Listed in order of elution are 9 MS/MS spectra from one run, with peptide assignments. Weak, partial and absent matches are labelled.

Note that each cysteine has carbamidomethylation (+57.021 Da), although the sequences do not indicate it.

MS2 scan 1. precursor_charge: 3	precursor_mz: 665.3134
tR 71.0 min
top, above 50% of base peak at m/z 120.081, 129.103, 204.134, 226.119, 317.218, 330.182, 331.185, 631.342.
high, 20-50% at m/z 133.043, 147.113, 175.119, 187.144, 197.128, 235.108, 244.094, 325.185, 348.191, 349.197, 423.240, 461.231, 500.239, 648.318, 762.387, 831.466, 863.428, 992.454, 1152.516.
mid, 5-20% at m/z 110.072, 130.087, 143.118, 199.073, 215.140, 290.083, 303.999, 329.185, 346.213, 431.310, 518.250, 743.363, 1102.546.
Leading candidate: ITESSPQVCETMGIDQAK
Probability correct: 99%
Other possibilities: nothing close
Theoretical neutral mass: 1992.9132 Da | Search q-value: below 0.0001
Peak assignments: 129.103 y1-18, 631.342 y6, 863.428 y8, 147.113 y1, 461.231 y4, 762.387 y7, 1152.516 y10, 187.144 a2, 500.239 b5-18, 992.454 y9, 197.128 b2-18, 133.043 C(cam) immonium, 130.087 y1-17, 215.140 b2, 743.363 b7, 329.185 y3-17, 518.250 b5, 346.213 y3

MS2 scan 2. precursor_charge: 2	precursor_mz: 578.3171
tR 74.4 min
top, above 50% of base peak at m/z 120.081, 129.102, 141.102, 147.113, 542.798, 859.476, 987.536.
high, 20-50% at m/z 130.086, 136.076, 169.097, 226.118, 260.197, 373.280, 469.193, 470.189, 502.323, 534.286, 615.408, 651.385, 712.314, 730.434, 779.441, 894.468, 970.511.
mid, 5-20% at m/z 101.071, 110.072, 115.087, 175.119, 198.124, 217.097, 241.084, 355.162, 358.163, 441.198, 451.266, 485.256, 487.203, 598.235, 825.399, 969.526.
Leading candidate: APQEDIELLK
Probability correct: 99%
Other possibilities: nothing close
Theoretical neutral mass: 1154.6183 Da | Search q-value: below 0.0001
Peak assignments: 542.798 y9(2+), 859.476 y7, 147.113 y1, 987.536 y8, 141.102 a2, 129.102 y1-18, 970.511 y8-17, 226.118 PQ internal, 130.086 y1-17, 260.197 y2, 730.434 y6, 470.189 PQED internal, 534.286 y9-17(2+), 169.097 b2, 502.323 y4, 373.280 y3, 615.408 y5, 712.314 PQEDIE internal, 355.162 PQE internal, 358.163 EDI internal, 101.071 Q immonium, 969.526 y8-18, 487.203 EDIE internal, 198.124 PQ-28 internal
Probably co-isolated: FNDGASILYR (2+), giving 175.119 y1, 451.266 y3, 651.385 y5, 779.441 y7, 894.468 y8

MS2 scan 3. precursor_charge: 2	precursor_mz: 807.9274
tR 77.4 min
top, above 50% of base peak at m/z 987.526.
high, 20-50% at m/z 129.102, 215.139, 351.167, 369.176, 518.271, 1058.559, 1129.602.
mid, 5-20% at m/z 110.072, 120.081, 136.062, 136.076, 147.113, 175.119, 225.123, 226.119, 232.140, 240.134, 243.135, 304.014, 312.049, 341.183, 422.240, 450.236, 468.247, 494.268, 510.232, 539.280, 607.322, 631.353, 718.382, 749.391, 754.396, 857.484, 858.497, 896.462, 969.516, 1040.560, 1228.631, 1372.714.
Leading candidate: ELGSVAAPTASLHFSK
Probability correct: 99%
Other possibilities: nothing close
Theoretical neutral mass: 1613.8413 Da | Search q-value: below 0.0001
Peak assignments: 987.526 y9, 1129.602 y11, 1058.559 y10, 129.102 y1-18, 518.271 y4, 215.139 a2, 369.176 b4-18, 225.123 b2-18, 468.247 b5-18, 607.322 PTASLH internal, 539.280 b6-18, 494.268 y9(2+), 718.382 y6, 243.135 b2, 969.516 y9-18, 1372.714 y14, 120.081 F immonium, 147.113 y1, 341.183 AAPT internal, 110.072 H immonium, 240.134 AAP internal, 631.353 y5, 1040.560 y10-18

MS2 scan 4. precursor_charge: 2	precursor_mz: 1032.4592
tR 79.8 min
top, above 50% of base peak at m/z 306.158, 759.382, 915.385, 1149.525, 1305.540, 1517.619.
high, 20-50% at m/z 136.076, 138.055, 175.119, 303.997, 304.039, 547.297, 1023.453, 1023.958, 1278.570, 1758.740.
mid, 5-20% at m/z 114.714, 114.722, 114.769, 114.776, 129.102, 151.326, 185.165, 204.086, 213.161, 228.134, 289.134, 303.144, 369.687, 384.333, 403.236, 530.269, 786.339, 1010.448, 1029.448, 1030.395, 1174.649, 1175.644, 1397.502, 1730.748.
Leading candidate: AGVYRPDAFGDEYTSEMR
Probability correct: 90%
Other possibilities: nothing close
Theoretical neutral mass: 2062.9055 Da | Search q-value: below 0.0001
Peak assignments: 759.382 b7, 1305.540 y11, 1149.525 b11, 1517.619 y13, 915.385 y7, 306.158 y2, 1023.958 parent-17(2+), 547.297 b5, 175.119 y1, 1758.740 b16, 1278.570 b12, 1023.453 parent-18(2+), 136.076 Y immonium, 786.339 y6, 228.134 b3, 530.269 b5-17, 289.134 y2-17

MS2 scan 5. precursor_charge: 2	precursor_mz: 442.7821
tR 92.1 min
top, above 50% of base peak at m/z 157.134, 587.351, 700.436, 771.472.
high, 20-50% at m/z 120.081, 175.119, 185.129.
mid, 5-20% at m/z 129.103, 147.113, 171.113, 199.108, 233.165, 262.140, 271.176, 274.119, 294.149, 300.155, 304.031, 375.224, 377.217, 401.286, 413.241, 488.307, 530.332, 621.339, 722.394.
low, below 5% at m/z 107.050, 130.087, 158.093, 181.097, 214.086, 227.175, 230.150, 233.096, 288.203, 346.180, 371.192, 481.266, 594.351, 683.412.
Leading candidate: IALGEILR
Probability correct: 99%
Other possibilities: nothing close
Theoretical neutral mass: 883.5491 Da | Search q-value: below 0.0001
Peak assignments: 700.436 y6, 587.351 y5, 771.472 y7, 157.134 a2, 185.129 b2, 175.119 y1, 401.286 y3, 300.155 LGE internal, 171.113 LG internal, 530.332 y4, 271.176 y2-17, 413.241 LGEI internal, 683.412 y6-17, 288.203 y2, 371.192 ALGE internal, 158.093 y1-17, 227.175 IL internal

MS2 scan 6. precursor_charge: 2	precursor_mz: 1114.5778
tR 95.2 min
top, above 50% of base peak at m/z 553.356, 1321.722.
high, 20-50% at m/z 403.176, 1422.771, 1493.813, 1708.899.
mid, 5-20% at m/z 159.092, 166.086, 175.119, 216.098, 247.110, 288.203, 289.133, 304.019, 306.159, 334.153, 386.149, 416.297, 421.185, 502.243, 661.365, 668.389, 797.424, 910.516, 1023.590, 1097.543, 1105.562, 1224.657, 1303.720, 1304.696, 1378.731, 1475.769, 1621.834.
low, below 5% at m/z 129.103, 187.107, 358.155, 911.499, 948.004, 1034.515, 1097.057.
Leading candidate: WFSVSQATPSNILEDHKIR
Probability correct: 99%
Other possibilities: nothing close
Theoretical neutral mass: 2227.1386 Da | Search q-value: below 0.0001
Peak assignments: 1321.722 y11, 553.356 y4, 1422.771 y12, 1493.813 y13, 403.176 b3-18, 1708.899 y15, 421.185 b3, 334.153 b2, 306.159 a2, 175.119 y1, 159.092 W immonium, 668.389 y5, 910.516 y7, 502.243 b4-18, 797.424 y6, 1304.696 y11-17, 661.365 y11(2+), 288.203 y2, 416.297 y3, 1105.562 parent-18(2+), 1303.720 y11-18, 1023.590 y8, 216.098 SQ internal, 1224.657 y10, 948.004 y17(2+), 187.107 SV internal

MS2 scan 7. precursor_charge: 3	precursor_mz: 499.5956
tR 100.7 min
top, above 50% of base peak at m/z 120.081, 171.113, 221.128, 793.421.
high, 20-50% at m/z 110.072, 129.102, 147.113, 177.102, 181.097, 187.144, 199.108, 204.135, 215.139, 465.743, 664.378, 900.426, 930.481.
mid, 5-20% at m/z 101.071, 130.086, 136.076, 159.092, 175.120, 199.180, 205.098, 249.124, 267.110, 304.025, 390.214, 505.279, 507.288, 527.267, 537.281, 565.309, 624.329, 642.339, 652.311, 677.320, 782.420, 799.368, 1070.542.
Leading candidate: TFGFLHEVNYLR via the M+1 peak
Probability correct: 90%
Other possibilities: nothing close
Theoretical neutral mass: 1494.7619 Da
Peak assignments: 120.081 F immonium, 221.128 a2, 793.421 y6, 465.743 y7(2+), 110.072 H immonium, 930.481 y7, 664.378 y5, 177.102 FG-28 internal, 175.120 y1, 136.076 Y immonium, 205.098 FG internal, 624.329 y10(2+), 267.110 HE internal, 249.124 b2, 565.309 y4

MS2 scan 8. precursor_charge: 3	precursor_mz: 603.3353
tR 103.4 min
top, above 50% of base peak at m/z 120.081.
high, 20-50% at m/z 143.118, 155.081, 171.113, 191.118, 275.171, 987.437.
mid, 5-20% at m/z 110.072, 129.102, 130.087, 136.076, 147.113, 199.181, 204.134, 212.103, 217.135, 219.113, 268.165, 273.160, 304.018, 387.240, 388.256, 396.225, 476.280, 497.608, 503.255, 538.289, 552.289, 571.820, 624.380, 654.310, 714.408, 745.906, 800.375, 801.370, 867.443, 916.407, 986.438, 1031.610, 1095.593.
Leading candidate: AVFPGIQGGPLM[+15.9949]HVIAGK
Probability correct: 90%
Other possibilities: nothing close
Theoretical neutral mass: 1806.9815 Da | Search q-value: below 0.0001
Peak assignments: 120.081 F immonium, 143.118 a2, 171.113 b2, 155.081 PG internal, 275.171 y3, 129.102 y1-18, 204.134 y2, 110.072 H immonium, 388.256 y4, 1095.593 y11, 147.113 y1, 268.165 PGI internal, 624.380 y6, 396.225 PGIQ internal, 745.906 y15(2+), 497.608 y15(3+), 130.087 y1-17, 212.103 GGP internal

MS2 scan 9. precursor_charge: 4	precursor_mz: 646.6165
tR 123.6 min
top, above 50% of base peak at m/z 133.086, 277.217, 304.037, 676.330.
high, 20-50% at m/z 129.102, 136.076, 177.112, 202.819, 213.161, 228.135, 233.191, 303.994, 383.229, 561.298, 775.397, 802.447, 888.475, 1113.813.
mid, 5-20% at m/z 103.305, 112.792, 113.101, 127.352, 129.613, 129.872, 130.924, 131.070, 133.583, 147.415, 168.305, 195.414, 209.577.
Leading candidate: AVVQVAYAIGVVEPVSILVDAQGTGK
Probability correct: 60%
Other possibilities: other, 40%
Peak assignments: 676.330 y7, 561.298 y6, 888.475 y9, 775.397 y8, 136.076 Y immonium, 802.447 b8, 129.102 y1-18

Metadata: The sample is from Helicobacter cinaedi CCUG 18818 = ATCC BAA-847. Sample conditions: strain: ATCC BAA-847. Protease for the digest: trypsin. Recorded on Q Exactive HF.